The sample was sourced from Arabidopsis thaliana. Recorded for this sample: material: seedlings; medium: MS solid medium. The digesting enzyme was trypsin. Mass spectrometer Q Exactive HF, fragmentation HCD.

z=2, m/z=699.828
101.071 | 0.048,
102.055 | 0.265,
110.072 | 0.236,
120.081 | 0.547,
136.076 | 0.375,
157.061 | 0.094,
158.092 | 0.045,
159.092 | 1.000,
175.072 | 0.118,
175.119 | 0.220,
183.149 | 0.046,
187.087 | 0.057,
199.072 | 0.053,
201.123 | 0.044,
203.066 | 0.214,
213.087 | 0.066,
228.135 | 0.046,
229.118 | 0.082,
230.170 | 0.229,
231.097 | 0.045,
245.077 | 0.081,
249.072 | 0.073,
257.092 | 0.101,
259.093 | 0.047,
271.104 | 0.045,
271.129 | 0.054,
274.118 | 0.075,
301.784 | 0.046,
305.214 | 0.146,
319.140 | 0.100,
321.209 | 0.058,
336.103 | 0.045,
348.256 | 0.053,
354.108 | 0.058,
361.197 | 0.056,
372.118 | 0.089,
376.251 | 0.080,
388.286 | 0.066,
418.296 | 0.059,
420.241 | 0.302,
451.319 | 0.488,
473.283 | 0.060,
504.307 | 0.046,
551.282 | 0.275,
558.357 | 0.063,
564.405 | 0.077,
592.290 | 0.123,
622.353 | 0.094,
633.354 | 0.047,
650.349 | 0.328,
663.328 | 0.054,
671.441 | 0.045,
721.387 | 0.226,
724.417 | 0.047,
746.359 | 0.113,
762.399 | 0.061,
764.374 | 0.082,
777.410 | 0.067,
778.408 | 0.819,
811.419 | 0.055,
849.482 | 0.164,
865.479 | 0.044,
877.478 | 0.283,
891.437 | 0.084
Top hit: (tmtpro)-DMVAGVWSDD
Match probability: 0.99
Share of listed intensity explained: 41%
Bond coverage: 8 of 9
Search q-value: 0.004
Protein: Importin subunit alpha-1 (IMPA1, Q96321)
Assigned peaks: 249.072 y2, 336.103 y3, 420.241 b1, 551.282 b2, 650.349 b3, 721.387 b4, 778.408 b5, 877.478 b6, 622.353 a3, 849.482 a6, 228.135 internal VAG, 159.092 imm. W, 305.214 cleaved tag